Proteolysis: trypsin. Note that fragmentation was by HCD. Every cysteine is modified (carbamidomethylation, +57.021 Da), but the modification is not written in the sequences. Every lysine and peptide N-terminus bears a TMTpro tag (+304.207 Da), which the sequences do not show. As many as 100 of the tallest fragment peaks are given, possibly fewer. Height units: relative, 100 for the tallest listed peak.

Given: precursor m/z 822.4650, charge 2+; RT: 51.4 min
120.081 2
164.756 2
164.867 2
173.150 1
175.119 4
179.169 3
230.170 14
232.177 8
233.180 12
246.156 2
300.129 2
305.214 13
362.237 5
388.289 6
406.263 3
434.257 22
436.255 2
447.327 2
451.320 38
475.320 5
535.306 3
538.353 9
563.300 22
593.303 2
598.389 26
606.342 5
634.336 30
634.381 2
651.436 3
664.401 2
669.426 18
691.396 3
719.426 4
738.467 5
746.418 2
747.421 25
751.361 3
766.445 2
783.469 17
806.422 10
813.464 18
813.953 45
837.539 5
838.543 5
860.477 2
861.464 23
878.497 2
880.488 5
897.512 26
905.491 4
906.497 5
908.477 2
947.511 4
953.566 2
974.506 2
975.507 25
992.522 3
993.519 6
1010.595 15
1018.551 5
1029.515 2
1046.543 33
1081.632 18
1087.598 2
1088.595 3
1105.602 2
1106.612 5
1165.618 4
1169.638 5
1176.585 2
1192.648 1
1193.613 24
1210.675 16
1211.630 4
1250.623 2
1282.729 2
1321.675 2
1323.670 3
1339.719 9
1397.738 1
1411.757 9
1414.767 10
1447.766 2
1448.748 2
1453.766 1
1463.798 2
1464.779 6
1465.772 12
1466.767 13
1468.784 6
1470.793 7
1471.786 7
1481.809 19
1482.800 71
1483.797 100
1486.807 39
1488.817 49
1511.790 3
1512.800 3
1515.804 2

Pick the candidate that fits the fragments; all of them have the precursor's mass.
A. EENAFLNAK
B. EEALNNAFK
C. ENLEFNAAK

The answer is B, EEALNNAFK. Looking at matched b and y ions, we get 6 for A, 16 for B and 4 for C.

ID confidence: 99%
Explained peaks: 451.32 = y1+, 598.39 = y2+, 669.43 = y3+, 783.47 = y4+, 897.51 = y5+, 1010.60 = y6+, 1081.63 = y7+, 1210.68 = y8+, 434.26 = b1+, 563.30 = b2+, 634.34 = b3+, 747.42 = b4+, 861.46 = b5+, 975.51 = b6+, 1046.54 = b7+, 1193.61 = b8+, 766.45 = y4-NH3+, 880.49 = y5-NH3+, 1029.52 = b7-NH3+, 1176.59 = b8-NH3+, 406.26 = a1+, 535.31 = a2+, 606.34 = a3+, 719.43 = a4+, 947.51 = a6+, 1018.55 = a7+, 1165.62 = a8+, 813.46 = prec-H2O++, 813.95 = prec-NH3++, 300.13 = internal NNA, 120.08 = immonium F, 305.21 = cleaved tag